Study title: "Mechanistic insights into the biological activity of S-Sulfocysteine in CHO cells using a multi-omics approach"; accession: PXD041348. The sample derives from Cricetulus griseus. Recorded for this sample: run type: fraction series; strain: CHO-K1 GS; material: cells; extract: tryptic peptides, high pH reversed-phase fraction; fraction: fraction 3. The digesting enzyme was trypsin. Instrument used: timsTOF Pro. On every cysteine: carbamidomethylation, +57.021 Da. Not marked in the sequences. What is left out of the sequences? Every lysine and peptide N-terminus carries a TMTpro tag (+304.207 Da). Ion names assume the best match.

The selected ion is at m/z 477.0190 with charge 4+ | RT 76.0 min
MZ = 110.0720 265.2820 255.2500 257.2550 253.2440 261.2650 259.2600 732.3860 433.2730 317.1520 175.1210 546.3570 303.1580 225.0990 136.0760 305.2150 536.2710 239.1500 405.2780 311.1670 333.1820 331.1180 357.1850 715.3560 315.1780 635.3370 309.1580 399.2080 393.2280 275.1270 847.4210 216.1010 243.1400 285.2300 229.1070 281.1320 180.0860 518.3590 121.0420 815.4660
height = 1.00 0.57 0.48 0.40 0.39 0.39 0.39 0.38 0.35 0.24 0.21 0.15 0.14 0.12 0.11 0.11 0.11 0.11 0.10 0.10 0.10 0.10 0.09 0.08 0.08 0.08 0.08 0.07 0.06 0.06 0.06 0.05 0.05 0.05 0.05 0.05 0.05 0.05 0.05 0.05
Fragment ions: y_1 (175.1210) | y_3 (399.2080) | y_4 (536.2710) | y_5 (635.3370) | y_6 (732.3860) | y_7 (847.4210) | b_1 (433.2730) | b_2 (546.3570) | y_6-NH3 (715.3560) | b_6-NH3 (815.4660) | a_1 (405.2780) | a_2 (518.3590) | H immonium (110.0720) | tag ion (305.2150)
Suggested sequence: QIATGGIIDPVHSHR
Confidence in the match: firm, 99%
Modifications: only the fixed ones
Formula: C77[13C]7H138N24[15N]2O24
Termini: one end was not made by the enzyme